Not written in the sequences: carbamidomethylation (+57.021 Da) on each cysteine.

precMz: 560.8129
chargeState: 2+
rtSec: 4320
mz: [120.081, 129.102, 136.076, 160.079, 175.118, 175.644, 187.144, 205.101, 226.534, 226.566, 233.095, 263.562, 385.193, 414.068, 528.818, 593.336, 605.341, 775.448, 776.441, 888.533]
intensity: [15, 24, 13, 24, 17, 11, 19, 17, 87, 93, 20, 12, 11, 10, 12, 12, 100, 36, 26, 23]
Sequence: MTIGIPLYGR [probable]
Mods: none; Calculated monoisotopic mass: 1119.6111 Da; Mass error: +0.2 ppm; Explained intensity: 41%; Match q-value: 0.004; From protein: GH18 domain-containing protein (FOMPIDRAFT_40309, S8FD57); Measured neutral mass: 1119.611 Da
Annotated peaks: 175.118 -> y1; 605.341 -> y5; 775.448 -> y7; 888.533 -> y8; 233.095 -> b2; 385.193 -> b4-H2O; 205.101 -> a2; 136.076 -> imm. Y

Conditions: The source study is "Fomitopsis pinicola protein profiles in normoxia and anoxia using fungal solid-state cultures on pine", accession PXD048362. Sampled organism(s): Fomitopsis pinicola. Digestion: trypsin. Acquired on Orbitrap Exploris 480.